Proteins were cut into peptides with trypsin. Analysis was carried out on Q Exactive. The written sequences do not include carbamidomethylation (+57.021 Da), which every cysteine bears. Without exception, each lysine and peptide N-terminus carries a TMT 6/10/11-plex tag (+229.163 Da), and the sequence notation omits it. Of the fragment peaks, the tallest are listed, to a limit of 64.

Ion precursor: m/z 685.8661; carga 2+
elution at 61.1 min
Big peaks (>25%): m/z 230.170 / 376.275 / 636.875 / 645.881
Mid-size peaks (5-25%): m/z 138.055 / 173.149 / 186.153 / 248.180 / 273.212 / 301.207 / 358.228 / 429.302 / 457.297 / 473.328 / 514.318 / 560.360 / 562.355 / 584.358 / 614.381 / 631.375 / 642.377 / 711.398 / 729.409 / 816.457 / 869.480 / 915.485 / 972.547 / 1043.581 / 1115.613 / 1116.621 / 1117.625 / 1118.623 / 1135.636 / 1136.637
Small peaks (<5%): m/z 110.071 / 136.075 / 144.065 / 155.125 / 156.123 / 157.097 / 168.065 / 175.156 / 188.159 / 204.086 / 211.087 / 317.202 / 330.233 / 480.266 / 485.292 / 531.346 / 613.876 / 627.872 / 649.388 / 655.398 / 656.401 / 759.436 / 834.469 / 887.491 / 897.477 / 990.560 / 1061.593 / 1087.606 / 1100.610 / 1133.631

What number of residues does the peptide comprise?
Number of residues: 8.

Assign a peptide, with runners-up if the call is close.
AGVGQS(ph)WK
Match confidence: 99%

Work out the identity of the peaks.
tag ion 230.170
a1 273.212
b1 301.207
a2 330.233
b2 358.228
y1 376.275
a3 429.302
b3 457.297
b4 514.318
y2 562.355
a5 614.381
y3-H3PO4 631.375
precursor-H3PO4++ 636.875
b5 642.377
b6-H3PO4 711.398
y4-H3PO4 759.436
y5-H3PO4 816.457
b7-H3PO4 897.477
y7-H3PO4 972.547

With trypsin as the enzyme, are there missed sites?
Missed sites: 0.

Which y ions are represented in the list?
y1 and y2.